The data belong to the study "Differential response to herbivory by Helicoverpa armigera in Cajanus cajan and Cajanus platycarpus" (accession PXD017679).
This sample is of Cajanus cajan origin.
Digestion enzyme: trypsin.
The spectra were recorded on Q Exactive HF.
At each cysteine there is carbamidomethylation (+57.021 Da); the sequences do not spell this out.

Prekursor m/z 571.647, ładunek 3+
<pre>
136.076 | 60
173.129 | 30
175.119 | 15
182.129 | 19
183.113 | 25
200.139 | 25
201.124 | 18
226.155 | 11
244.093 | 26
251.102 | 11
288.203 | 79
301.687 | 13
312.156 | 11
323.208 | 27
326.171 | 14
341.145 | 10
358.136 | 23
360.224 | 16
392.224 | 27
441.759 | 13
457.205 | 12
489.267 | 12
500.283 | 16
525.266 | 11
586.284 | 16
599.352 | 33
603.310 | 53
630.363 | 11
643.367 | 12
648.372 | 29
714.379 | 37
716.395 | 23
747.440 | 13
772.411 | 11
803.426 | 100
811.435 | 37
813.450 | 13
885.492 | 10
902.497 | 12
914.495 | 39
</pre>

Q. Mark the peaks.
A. [(360.224, "y3+ +NVK"), (489.267, "y4+ +E"), (603.310, "y5+ +N"), (716.395, "y6+ +I"), (803.426, "y7+ +S"), (902.497, "y8+ +V"), (323.208, "b3+ +PPK"), (648.372, "b6+ +PLD"), (811.435, "b7+ +Y"), (586.284, "y5-NH3+"), (630.363, "b6-H2O+"), (173.129, "int SI-CO"), (183.113, "int SI-H2O"), (201.124, "int SI"), (226.155, "int PK"), (244.093, "int NE"), (326.171, "int PLD"), (358.136, "int NEN"), (457.205, "int NENV"), (136.076, "imm Y")]

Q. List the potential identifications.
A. PPKPLDYVSINENVK, 99%
Probably co-isolated: QVTVDVPDIR (2+, m/z 571.31): y1+ 175.119, y2+ 288.203, y4+ 500.283, y5+ 599.352, y6+ 714.379, y7+ 813.450, y8+ 914.495